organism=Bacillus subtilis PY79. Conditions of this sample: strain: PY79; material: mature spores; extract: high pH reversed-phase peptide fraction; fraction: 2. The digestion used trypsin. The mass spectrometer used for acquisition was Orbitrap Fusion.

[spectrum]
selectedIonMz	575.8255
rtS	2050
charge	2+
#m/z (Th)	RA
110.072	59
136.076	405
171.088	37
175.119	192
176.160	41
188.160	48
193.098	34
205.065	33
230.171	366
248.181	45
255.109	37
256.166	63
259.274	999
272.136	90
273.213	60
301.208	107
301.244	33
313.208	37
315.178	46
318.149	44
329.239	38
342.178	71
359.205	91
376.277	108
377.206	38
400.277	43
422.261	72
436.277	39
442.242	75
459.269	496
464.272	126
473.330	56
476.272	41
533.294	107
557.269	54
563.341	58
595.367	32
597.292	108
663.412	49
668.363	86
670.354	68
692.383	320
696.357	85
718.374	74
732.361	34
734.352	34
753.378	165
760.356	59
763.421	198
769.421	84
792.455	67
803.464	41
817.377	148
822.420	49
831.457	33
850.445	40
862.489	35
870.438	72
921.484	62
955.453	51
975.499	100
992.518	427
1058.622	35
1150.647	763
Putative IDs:
1. [+229.1629]-AYLN[+0.9840]AVNR | secure
PTMs: a TMT 6/10/11-plex tag on the N-terminus and deamidation on N4 | Theoretical neutral mass: 1149.6345 Da | Error: +1.7 ppm | Explained intensity: 45% | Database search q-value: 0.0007 | Protein: 2-isopropylmalate synthase (leuA, P94565) | Position in protein: 492-499 | Taxon: Bacillus subtilis | Measured neutral mass: 1149.636 Da | Order not shown by the fragments: L3-N4
Assigned peaks: p (1150.647), y4 (459.269), immonium Y (136.076), whole tag (230.171), b4 (692.383), b5 (763.421), y1 (175.119), b2 (464.272), b1 (301.208), y2-NH3 (272.136), y4-NH3 (442.242), y6-NH3 (670.354), a1 (273.213), y5-NH3 (557.269), y7 (850.445), a2 (436.277), b6 (862.489)